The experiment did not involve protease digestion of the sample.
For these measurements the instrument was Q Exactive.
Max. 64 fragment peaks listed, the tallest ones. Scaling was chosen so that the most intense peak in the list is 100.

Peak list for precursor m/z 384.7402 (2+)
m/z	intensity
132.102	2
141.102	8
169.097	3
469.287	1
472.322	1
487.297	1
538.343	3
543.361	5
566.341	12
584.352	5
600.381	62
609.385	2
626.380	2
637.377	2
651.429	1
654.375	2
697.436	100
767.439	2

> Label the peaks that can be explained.
y1 +L = 132.102, y4 +RLA = 472.322, y5 +A = 543.361, y6 +G = 600.381, y7 +P = 697.436, b2 +AP = 169.097, b6 = 566.341, b7 +A = 637.377, a2 = 141.102, a6 = 538.343, a7 = 609.385

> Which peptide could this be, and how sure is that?
APGARLAL [0.95]

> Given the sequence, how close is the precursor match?
From the calculated m/z, 384.7400, an error of +0.6 ppm follows.

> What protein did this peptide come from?
Microtubule-associated serine/threonine-protein kinase 3 (MAST3, O60307), residues 199 to 206.

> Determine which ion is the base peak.
m/z: 697.436 | Ion: y7 | Description: the last 7 residues (PGARLAL), charge 1+